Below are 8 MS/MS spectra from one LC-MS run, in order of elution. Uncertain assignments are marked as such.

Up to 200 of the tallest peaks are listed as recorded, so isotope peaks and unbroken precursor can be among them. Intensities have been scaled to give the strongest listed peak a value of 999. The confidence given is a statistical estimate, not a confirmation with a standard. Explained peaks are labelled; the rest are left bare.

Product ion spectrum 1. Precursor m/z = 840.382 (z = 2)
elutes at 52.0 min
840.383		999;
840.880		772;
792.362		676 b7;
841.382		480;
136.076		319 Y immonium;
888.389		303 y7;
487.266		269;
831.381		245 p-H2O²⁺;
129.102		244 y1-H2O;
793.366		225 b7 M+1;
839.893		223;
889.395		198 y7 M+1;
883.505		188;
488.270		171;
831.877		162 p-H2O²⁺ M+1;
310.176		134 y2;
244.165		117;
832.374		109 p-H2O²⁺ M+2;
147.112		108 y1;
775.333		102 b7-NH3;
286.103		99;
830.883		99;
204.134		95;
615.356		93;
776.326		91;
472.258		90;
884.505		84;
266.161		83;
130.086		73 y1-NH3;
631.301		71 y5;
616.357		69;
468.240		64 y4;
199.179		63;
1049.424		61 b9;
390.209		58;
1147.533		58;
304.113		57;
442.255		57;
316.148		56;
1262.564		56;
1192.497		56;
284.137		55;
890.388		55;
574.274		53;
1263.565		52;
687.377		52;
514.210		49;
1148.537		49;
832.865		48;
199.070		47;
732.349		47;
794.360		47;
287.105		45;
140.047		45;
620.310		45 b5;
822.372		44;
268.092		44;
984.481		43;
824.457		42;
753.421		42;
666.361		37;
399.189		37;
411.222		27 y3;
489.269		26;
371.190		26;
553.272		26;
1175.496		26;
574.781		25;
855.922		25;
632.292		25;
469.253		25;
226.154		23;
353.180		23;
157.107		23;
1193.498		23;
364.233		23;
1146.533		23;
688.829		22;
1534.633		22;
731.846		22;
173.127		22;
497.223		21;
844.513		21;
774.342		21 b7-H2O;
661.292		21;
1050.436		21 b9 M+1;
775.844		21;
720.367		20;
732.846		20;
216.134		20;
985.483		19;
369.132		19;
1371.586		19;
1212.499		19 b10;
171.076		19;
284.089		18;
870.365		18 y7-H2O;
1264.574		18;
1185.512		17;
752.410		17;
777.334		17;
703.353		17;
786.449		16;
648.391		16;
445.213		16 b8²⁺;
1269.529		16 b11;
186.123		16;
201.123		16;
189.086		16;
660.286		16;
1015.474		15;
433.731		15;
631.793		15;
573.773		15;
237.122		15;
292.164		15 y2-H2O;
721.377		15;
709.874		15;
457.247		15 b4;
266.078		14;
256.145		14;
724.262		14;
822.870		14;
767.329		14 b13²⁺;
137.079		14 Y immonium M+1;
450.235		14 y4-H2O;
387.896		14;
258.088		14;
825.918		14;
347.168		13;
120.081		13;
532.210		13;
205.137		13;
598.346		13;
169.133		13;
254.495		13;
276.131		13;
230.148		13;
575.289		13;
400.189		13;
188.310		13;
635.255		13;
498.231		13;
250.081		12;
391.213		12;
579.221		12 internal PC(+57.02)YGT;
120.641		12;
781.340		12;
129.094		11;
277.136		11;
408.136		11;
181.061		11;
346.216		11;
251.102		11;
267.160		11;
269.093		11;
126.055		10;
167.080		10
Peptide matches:
- RNSVYGDPC(+57.02)YGTYK, 99%
Monoisotopic mass: 1678.7410 Da
Share of listed intensity explained: 33%
Backbone bonds with an ion: 9 of 13
Neutral mass: 1678.749 Da

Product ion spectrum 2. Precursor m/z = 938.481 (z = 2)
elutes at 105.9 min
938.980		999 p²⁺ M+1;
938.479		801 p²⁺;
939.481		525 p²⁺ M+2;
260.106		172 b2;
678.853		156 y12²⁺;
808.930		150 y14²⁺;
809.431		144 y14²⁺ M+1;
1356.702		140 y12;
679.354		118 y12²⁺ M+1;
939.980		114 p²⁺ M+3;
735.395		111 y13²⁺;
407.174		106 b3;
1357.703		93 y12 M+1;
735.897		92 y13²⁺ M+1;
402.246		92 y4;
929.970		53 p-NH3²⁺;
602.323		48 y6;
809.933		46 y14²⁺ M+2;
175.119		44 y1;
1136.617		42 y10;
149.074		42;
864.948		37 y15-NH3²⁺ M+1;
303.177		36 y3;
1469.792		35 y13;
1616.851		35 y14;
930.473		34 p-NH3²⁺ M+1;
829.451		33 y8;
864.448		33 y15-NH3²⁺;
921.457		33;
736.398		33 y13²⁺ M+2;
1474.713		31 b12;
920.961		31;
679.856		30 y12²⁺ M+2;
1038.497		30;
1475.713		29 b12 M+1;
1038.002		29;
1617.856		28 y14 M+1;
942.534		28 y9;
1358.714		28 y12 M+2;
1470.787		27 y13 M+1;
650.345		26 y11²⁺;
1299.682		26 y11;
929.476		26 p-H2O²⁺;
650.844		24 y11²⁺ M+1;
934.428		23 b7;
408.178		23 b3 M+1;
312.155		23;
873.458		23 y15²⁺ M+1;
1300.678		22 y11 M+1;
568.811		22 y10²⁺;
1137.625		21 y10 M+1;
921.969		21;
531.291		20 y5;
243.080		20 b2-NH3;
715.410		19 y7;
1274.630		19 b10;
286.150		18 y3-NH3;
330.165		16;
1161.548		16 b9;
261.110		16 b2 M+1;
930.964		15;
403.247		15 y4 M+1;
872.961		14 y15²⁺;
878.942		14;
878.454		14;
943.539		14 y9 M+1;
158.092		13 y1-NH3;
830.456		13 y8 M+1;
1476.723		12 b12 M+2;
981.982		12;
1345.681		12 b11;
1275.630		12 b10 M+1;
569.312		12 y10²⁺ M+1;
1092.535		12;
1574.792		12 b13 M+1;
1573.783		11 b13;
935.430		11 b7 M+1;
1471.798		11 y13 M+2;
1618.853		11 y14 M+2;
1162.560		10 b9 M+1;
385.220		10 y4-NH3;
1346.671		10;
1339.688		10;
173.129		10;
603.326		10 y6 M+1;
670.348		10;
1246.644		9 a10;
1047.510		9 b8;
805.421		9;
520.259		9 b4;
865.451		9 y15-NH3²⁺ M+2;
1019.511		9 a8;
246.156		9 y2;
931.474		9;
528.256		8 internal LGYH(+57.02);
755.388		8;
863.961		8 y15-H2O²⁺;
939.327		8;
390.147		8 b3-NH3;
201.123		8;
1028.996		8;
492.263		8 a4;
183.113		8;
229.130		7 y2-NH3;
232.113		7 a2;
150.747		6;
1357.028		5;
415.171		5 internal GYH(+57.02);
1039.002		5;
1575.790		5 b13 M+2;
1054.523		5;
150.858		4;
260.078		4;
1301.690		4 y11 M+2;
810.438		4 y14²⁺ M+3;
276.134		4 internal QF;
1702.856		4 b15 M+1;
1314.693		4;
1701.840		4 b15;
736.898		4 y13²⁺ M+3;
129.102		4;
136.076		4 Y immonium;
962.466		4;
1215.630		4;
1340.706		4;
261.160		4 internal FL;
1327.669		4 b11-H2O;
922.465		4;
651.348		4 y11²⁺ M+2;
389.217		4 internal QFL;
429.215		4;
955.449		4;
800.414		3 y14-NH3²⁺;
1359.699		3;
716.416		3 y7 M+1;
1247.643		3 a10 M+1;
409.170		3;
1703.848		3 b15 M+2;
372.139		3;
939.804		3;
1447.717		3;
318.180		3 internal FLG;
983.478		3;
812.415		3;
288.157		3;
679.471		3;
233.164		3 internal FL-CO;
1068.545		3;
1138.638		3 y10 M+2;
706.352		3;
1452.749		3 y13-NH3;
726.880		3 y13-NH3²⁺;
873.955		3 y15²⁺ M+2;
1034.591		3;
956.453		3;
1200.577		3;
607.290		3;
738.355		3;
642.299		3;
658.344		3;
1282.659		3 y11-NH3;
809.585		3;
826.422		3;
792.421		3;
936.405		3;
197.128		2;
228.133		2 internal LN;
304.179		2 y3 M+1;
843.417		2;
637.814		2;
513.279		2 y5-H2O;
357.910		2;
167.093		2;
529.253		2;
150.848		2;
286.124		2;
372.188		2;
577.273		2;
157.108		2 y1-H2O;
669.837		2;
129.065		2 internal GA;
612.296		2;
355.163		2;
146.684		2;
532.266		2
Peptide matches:
- MQFLGYH(+57.02)LNIAEVGAR, 90%
Monoisotopic mass: 1874.9461 Da
Share of listed intensity explained: 91%
Backbone bonds with an ion: 15 of 15
Source protein: Vitellogenin (NEMVEDRAFT_v1g205229, A7S177)
Neutral mass: 1874.947 Da

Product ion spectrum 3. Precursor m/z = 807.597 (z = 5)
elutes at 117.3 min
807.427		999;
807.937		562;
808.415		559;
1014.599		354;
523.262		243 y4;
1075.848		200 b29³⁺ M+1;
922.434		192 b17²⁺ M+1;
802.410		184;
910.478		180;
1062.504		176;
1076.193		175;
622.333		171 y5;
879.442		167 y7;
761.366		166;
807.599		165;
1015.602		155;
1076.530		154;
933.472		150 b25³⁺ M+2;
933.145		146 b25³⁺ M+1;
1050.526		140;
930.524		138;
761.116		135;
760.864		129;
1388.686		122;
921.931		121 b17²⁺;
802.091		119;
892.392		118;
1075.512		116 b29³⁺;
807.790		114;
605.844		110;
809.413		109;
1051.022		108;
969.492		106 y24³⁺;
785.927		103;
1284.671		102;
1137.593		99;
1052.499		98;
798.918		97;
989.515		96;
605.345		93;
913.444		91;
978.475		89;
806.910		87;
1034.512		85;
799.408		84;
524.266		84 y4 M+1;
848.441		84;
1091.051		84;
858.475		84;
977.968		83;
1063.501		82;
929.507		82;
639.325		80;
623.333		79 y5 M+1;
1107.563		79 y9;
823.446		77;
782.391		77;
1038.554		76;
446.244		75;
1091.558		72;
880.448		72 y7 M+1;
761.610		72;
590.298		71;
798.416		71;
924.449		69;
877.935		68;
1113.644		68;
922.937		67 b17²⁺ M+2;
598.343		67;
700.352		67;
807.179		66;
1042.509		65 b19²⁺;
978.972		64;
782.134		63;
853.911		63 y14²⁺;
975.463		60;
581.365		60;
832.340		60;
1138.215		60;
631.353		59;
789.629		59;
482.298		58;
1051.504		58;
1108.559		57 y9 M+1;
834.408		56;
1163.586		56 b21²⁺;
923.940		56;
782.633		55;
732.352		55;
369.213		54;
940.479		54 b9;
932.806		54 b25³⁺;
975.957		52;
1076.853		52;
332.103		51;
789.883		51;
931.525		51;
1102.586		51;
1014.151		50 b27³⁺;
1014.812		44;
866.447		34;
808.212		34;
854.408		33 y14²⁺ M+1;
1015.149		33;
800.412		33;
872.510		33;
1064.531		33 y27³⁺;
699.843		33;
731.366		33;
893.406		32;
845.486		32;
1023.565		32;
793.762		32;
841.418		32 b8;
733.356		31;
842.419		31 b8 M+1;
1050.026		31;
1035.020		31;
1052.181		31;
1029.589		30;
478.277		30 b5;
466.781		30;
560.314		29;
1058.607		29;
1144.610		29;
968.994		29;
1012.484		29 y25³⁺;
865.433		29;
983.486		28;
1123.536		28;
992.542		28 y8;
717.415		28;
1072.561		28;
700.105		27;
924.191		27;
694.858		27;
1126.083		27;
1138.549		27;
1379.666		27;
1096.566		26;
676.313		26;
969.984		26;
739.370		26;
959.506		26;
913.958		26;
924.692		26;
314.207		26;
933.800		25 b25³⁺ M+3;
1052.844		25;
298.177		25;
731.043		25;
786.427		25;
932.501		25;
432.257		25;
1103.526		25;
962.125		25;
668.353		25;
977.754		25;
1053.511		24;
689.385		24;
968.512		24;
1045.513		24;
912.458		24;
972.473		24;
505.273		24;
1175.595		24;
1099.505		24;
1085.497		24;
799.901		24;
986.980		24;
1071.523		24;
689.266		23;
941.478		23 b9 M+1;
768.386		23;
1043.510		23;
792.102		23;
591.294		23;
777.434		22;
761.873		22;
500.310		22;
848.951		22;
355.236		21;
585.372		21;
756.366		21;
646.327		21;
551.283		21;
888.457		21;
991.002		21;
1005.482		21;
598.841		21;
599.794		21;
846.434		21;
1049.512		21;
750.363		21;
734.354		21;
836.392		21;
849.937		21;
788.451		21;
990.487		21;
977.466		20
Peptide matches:
- GAVLHFTDVGEQTSREDLKELFGEHEDIAWVNFSR with an M+2 precursor, 90%
Monoisotopic mass: 4030.9450 Da
Share of listed intensity explained: 19%
Backbone bonds with an ion: 15 of 34
Neutral mass: 4032.949 Da (M+2 peak)

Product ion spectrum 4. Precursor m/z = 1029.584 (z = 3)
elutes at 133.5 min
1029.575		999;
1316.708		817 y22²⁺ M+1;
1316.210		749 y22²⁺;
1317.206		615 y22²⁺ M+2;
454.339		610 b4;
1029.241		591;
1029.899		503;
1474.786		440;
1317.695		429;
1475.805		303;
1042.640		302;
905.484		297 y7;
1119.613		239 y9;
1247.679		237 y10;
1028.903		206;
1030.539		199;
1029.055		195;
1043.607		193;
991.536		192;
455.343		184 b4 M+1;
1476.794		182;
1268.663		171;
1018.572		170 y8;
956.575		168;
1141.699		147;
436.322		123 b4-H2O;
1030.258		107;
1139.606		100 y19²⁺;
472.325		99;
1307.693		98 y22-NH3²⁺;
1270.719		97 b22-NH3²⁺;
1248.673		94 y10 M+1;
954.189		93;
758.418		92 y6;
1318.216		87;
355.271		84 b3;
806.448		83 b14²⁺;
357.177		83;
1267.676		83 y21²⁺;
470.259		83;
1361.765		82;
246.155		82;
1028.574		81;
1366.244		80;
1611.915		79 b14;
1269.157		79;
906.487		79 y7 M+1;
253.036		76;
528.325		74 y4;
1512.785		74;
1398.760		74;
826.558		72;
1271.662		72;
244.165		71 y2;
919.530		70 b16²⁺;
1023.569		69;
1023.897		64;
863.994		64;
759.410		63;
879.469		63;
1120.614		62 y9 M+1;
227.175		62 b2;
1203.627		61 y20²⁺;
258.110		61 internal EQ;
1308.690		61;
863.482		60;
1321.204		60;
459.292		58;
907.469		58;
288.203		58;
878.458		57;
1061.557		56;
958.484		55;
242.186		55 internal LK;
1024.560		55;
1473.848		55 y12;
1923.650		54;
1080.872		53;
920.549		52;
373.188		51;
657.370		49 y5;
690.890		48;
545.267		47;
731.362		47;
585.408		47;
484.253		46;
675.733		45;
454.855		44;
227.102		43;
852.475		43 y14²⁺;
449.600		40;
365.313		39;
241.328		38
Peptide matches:
- LLKVPKQGPC(+57.02)FLTELIQTIFTEQRPK with an M+2 precursor, 99%
Monoisotopic mass: 3083.7205 Da
Share of listed intensity explained: 41%
Backbone bonds with an ion: 16 of 25
Source protein: Vitellogenin (NEMVEDRAFT_v1g205229, A7S177)
Neutral mass: 3085.730 Da (M+2 peak)

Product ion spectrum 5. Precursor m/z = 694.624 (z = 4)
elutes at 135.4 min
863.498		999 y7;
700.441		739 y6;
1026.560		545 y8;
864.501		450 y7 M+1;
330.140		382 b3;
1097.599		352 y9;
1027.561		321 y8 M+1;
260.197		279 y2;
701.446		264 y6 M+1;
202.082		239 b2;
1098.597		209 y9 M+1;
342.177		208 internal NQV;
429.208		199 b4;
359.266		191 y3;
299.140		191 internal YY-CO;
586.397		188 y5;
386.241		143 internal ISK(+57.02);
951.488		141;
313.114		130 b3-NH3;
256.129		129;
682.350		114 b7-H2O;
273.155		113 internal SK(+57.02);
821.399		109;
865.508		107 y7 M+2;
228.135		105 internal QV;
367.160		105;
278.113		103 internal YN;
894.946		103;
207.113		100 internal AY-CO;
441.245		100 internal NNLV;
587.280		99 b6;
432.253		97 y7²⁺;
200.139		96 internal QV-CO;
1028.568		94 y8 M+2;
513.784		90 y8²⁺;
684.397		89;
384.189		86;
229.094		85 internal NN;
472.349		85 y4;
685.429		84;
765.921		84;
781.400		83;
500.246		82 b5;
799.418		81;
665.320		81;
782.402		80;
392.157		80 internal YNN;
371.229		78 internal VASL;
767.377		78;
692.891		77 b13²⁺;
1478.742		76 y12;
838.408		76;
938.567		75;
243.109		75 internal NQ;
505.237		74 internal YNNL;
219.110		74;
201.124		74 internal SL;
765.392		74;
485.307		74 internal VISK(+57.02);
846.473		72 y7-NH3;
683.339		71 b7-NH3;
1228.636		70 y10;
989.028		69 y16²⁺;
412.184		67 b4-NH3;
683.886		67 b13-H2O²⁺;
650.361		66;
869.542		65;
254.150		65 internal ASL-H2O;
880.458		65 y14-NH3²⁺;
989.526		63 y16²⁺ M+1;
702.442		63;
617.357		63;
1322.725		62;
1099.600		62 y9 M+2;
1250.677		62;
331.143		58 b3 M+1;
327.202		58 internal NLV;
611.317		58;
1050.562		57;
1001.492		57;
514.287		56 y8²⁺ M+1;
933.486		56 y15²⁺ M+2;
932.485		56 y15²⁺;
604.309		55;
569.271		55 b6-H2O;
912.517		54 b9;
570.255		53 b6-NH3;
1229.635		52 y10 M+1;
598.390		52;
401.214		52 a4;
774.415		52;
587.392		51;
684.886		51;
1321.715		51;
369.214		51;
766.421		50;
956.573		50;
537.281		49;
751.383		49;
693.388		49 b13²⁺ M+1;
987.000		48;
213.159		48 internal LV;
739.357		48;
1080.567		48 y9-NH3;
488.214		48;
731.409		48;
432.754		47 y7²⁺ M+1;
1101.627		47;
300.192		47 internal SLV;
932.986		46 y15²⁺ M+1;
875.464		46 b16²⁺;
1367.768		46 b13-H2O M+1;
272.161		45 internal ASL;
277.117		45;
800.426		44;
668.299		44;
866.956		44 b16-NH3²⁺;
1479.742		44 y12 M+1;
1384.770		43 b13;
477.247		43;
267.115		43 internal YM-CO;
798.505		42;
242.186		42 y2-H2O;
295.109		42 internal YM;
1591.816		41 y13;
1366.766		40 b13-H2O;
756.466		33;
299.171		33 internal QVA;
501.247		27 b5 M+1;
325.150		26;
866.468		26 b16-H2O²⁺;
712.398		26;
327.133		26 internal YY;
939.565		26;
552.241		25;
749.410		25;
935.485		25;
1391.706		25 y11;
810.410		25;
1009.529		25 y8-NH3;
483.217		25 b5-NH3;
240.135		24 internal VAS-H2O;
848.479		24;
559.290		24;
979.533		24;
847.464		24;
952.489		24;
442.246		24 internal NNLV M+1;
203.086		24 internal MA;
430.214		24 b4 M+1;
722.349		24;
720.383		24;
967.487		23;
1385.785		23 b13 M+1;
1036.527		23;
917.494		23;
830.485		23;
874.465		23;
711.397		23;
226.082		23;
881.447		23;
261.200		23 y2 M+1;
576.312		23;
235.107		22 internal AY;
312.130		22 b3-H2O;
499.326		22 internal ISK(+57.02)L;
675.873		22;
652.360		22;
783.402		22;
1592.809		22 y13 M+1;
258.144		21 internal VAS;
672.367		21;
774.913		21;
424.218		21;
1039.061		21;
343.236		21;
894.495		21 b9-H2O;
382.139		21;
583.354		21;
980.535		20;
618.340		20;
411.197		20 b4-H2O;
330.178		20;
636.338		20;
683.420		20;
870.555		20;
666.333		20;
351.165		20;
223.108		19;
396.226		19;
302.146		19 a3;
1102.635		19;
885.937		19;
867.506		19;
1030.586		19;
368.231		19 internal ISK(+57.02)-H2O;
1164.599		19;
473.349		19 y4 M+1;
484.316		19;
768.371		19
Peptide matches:
- SNQVASLVISK(+57.02)LSYMAYYNNLVLK, 70%
Neutral mass: 2774.467 Da

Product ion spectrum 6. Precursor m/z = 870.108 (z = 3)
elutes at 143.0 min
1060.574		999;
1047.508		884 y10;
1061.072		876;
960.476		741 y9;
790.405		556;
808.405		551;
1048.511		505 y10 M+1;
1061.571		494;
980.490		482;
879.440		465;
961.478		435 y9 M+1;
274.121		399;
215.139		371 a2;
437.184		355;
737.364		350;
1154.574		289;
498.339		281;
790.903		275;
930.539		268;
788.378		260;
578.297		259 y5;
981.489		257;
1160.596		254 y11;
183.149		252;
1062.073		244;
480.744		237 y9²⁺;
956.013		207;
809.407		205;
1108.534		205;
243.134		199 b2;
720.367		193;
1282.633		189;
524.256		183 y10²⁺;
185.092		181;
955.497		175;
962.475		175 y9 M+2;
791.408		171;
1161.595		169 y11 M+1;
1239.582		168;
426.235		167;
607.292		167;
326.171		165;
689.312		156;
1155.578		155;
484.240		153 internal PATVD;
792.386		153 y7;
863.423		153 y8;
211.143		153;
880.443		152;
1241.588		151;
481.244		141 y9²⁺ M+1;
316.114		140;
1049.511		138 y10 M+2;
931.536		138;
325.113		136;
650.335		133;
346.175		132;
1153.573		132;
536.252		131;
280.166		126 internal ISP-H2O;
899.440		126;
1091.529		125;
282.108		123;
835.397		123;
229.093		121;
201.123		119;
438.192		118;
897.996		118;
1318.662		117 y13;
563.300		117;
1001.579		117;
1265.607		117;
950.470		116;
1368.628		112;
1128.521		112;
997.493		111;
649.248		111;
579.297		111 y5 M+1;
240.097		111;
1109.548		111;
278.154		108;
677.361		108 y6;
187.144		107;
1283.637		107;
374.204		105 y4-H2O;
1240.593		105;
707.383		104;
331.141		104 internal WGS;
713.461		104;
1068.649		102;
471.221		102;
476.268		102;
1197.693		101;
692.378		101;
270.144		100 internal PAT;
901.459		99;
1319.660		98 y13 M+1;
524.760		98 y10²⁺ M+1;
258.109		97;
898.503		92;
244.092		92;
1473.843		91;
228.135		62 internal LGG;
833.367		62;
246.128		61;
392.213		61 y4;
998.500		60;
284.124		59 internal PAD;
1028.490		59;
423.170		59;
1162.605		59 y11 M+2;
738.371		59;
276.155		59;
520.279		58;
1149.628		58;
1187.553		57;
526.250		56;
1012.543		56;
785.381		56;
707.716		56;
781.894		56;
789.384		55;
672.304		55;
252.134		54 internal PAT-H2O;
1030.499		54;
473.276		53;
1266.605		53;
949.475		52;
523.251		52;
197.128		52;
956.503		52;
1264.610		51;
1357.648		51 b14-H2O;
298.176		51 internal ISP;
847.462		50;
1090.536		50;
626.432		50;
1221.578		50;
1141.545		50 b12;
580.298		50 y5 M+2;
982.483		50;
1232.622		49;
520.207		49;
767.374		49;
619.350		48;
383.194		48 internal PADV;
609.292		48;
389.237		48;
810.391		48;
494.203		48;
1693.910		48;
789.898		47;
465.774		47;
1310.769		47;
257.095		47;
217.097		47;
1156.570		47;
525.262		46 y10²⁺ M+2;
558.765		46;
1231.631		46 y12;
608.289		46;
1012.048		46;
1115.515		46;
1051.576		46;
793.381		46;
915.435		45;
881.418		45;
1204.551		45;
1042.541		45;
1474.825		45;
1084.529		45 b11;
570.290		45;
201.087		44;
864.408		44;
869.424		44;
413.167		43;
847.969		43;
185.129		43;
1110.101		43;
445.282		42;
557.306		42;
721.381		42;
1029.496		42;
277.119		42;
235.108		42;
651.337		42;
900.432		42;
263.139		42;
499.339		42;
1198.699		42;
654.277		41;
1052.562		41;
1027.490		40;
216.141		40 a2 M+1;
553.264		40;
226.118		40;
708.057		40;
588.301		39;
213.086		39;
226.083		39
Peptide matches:
- EIPATVDGMLGGFSAISPADVWGSTK with an M+2 precursor, 90%
Monoisotopic mass: 2605.2734 Da
Share of listed intensity explained: 26%
Backbone bonds with an ion: 13 of 25
Source protein: Alpha N-terminal protein methyltransferase 1 (NEMVEDRAFT_v1g131345, A7STP3)
Neutral mass: 2607.302 Da (M+2 peak)

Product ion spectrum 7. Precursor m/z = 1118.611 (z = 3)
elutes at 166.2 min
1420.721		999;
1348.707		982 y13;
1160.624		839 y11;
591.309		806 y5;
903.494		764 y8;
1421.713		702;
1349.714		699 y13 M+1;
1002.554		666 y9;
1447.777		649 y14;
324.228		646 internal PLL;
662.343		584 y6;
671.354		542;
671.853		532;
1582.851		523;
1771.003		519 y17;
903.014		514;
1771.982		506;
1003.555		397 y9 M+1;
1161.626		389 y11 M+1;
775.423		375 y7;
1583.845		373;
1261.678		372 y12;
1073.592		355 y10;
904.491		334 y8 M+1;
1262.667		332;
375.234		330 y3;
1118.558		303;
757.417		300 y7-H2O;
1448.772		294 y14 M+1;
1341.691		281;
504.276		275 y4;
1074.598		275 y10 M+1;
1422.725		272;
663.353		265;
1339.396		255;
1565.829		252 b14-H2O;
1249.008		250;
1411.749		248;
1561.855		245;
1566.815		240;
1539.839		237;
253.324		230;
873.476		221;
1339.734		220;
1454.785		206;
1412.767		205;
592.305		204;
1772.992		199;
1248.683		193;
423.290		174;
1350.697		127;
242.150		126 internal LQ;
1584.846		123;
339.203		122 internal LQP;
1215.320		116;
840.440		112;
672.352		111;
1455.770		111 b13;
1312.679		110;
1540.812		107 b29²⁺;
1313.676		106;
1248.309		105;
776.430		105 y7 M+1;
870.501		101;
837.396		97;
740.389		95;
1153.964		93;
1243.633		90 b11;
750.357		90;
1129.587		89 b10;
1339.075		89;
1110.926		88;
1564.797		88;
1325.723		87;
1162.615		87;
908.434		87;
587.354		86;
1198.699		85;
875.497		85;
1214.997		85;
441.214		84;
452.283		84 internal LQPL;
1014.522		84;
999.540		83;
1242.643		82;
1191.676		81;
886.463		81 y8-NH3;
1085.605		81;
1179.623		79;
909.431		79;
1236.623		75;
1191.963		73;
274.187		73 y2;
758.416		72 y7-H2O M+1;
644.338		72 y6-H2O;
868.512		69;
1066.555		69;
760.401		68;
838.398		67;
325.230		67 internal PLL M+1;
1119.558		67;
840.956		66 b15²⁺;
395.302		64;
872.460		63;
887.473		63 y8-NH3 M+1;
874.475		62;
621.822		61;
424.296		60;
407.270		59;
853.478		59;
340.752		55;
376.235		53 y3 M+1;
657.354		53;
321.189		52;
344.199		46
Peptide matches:
- KGTVTNILE(+43.99)ENVLQPLLVSTSAVQLASETVR, 30%
- KGTVTNILEE(+43.99)NVLQPLLVSTSAVQLASETVR, 30%
Localization is not certain.
Neutral mass: 3352.811 Da

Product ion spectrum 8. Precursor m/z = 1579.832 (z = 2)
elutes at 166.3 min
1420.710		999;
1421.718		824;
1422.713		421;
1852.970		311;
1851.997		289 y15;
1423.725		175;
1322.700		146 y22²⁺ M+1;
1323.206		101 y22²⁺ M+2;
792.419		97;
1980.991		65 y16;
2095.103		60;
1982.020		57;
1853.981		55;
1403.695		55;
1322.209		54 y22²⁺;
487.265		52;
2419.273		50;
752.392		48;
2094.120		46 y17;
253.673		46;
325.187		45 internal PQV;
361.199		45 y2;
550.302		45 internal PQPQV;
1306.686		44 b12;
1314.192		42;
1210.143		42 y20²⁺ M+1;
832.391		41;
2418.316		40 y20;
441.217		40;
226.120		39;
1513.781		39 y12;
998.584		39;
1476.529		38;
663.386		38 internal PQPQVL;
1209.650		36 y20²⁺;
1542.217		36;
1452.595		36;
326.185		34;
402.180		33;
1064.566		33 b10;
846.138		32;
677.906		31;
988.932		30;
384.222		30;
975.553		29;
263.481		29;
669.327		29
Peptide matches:
- ALSGWPQPQVLEPLQNLC(+57.02)EPLAELLWR with an M+1 precursor, 90%
Monoisotopic mass: 3156.6430 Da
Share of listed intensity explained: 22%
Backbone bonds with an ion: 7 of 26
Source protein: Signal transducer and activator of transcription (NEMVEDRAFT_v1g241935, A7S084)
Neutral mass: 3157.649 Da (M+1 peak)

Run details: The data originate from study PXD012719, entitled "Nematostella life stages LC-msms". The sample derives from Nematostella vectensis. Eggs dejellied with cysteine; lysis in 8 M urea/ammonium bicarbonate, DTT/iodoacetamide, trypsin digestion, C18 StageTip desalting; nanoUHPLC 180-min gradient on 50 cm PepMap C18, Q Exactive Plus, data-dependent top-15 HCD. The digest was prepared with trypsin. Fragment ions were generated by HCD.